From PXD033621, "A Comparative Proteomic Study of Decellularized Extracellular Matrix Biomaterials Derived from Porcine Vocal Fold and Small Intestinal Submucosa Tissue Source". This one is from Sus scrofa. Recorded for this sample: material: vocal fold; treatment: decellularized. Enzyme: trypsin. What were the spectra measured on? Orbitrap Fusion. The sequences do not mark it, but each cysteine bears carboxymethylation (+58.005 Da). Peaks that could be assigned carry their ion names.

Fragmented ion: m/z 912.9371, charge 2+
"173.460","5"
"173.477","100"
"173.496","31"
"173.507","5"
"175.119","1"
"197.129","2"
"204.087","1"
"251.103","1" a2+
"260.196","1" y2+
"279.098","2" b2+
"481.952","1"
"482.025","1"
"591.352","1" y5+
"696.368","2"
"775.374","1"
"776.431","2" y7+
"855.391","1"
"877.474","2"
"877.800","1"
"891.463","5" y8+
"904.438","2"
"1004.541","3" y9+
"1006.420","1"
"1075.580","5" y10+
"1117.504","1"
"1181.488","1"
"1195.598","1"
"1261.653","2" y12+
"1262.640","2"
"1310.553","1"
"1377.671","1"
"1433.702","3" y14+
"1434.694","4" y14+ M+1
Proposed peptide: YDIGDGEAIDGQSLMIK (high)
Chemical formula: C78H125N19O29S
Calculated mass: 1823.8611 Da
Precursor mass error: -0.8 ppm
Bond coverage: 9 of 16
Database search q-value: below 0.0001
Neutral mass: 1823.860 Da